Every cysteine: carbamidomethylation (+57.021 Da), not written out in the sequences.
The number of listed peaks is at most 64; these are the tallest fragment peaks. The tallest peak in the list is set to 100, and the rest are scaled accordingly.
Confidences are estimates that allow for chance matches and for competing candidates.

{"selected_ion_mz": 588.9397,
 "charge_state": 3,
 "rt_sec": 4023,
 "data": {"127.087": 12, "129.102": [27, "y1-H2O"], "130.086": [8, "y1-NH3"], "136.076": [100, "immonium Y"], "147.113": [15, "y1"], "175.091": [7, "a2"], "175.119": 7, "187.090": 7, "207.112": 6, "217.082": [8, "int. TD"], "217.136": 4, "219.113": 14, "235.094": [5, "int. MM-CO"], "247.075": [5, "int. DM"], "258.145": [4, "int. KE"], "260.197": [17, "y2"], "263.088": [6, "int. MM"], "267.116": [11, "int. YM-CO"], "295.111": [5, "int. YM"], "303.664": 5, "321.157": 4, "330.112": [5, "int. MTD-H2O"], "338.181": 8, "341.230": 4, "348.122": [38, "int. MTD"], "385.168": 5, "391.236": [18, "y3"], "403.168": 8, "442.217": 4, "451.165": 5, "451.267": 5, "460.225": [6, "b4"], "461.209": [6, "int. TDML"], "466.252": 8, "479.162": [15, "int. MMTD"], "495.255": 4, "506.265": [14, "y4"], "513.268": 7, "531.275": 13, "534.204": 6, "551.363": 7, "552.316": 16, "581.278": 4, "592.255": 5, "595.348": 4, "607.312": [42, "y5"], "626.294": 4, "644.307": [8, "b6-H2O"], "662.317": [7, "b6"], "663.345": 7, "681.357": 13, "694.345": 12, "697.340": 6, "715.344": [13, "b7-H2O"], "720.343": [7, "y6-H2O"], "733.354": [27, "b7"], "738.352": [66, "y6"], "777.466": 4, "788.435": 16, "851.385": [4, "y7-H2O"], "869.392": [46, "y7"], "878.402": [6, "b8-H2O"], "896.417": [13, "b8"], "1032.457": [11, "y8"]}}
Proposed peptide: AMKETTAYMMTDMLK, probability 99%
Elemental formula: C74H125N17O24S4 | Calculated monoisotopic mass: 1763.7966 Da | Error: +0.4 ppm | Protein match: Penicillin-binding protein PBP1A (pbp1a, A0AAX1K0V0) | Protein positions: 552-566 | Order taken from the database: A1-E4
Probably co-isolated: ALRPLPEKFHGLTDVETIYR, 4+, precursor 589.58. Ions: 175.119 (y1), 338.181 (y2), 341.230 (b3), 451.267 (y3), 551.363 (b5), 552.316 (y4), 681.357 (y5), 777.466 (b7)

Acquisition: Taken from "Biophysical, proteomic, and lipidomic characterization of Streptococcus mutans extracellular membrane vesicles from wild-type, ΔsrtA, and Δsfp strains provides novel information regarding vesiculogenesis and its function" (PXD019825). The material is from Streptococcus mutans serotype C. Experimental condition: material: cytoplasmic membrane; medium: Terleckyj defined medium; genotype: wild type. For digestion, trypsin was used. Measured on Q Exactive HF.